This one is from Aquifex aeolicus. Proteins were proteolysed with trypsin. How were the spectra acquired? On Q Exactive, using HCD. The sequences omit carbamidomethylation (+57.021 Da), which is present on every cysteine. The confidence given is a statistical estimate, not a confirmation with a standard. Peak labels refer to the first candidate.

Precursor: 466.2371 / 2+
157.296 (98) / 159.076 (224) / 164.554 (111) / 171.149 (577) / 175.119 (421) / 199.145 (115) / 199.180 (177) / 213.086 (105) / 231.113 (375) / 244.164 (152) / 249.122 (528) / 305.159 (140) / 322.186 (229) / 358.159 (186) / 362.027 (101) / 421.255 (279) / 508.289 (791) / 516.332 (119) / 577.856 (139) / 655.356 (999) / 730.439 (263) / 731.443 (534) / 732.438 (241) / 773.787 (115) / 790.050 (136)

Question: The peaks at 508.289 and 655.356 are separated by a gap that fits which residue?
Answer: The peaks are 147.067 apart, matching phenylalanine (F) with residue mass 147.068.

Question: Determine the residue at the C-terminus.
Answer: The residue is arginine (R).

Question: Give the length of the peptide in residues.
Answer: It has 7 residues.

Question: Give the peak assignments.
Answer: 175.119 -> y1+ | 322.186 -> y2+ | 421.255 -> y3+ | 508.289 -> y4+ | 655.356 -> y5+ | 305.159 -> y2-NH3+ | 249.122 -> a2+

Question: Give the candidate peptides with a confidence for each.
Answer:
1. EFFSVFR - confident

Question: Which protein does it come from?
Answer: PLD phosphodiesterase domain-containing protein (aq_1852, O67704), residues 386 to 392.

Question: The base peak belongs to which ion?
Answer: The peak at m/z 655.356 is assigned to y5+, which represents the last 5 residues (FSVFR), charge 1+.